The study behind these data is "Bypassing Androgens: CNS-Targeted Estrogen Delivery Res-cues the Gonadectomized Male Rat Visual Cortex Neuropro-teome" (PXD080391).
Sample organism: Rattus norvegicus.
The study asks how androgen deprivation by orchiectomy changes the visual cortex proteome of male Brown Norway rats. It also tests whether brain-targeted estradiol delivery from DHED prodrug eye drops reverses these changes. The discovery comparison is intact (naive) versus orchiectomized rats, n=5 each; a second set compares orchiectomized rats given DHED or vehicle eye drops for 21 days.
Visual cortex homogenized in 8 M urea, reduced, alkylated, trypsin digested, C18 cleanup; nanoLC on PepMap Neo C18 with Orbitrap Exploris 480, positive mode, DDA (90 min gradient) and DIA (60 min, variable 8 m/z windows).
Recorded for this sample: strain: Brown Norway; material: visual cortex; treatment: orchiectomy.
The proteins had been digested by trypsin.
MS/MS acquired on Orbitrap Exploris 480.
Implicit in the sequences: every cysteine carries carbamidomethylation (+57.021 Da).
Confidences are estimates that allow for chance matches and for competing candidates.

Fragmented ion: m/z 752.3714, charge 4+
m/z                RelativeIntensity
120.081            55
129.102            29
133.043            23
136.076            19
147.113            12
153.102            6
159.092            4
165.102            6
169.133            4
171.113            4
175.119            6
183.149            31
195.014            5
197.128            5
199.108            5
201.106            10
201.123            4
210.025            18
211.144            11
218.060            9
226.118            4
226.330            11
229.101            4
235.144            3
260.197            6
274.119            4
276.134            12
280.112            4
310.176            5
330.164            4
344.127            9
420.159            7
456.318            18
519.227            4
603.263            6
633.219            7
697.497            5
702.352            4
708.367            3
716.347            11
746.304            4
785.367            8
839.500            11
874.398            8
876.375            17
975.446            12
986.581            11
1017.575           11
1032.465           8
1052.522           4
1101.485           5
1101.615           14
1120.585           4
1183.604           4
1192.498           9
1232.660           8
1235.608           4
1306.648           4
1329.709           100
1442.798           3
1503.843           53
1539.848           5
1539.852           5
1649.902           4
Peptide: KTEEDLCVGCFQPIPMDSSDLKPVLK
P(correct): 99%
Runners-up: none in contention
Chemical formula: C130H212N32O43S3
Explained intensity: 65%
Backbone bonds with an ion: 16 of 25
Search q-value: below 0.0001
Order not fixed by the main ion series: K1-D5, F11-Q12, S18-D20, L21-K22, P23-V24
Identified fragments:
ion	m/z
Imm-F	120.081
y1-H2O	129.102
Imm-C(cam)	133.043
y1	147.113
internal-PV-CO	169.133
internal-PI-CO	183.149
internal-PV	197.128
internal-PM-CO	201.106
internal-PI	211.144
internal-GC	218.060
internal-QP	226.118
internal-PM	229.101
y2	260.197
internal-FQ	276.134
internal-PMD	344.127
y4	456.318
b5	603.263
internal-PMDSSD	633.219
y6	697.497
b6	716.347
b7	876.375
b8	975.446
y9	986.581
b9	1032.465
y10	1101.615
b10	1192.498
y11	1232.660
y12	1329.709
y13	1442.798
y14	1539.848
y15-H2O	1649.902